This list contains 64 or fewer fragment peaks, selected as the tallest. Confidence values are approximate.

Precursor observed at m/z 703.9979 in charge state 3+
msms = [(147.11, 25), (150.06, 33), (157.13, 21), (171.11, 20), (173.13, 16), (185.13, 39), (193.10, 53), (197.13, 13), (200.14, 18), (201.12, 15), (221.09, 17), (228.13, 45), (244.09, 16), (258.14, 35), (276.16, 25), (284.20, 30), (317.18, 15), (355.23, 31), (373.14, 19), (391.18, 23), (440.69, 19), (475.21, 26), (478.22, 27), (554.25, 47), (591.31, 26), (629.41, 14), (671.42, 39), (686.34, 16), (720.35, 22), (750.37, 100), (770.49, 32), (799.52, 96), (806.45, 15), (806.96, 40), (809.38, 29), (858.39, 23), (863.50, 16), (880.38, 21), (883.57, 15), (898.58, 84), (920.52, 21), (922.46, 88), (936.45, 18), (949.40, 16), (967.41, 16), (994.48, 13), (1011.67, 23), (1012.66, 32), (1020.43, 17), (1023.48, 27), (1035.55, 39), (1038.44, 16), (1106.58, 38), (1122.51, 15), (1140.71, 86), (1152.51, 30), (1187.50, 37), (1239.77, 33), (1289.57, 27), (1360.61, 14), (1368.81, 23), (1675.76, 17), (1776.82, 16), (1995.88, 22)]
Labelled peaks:
147.11: y1
276.16: y2
391.18: y3
554.25: y4
936.45: y7
1023.48: y8
1152.51: y9
1289.57: y10
1675.76: y14
1776.82: y15
171.11: b2
750.37: b7
1360.61: b12
258.14: y2-H2O
880.38: y15-NH3²⁺
Sequence: LGYTN[Deamidated]SIAHESWPVYDEK - fairly high
Calculated mass: 2108.9691 Da
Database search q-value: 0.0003
Order not fixed by the main ion series: L1-G2, N5-I7, P13-V14

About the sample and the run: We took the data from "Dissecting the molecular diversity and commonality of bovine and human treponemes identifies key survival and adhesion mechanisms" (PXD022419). Sample details: organism: Treponema phagedenis; material: cell pellet. The sample was digested using trypsin. Run on Q Exactive.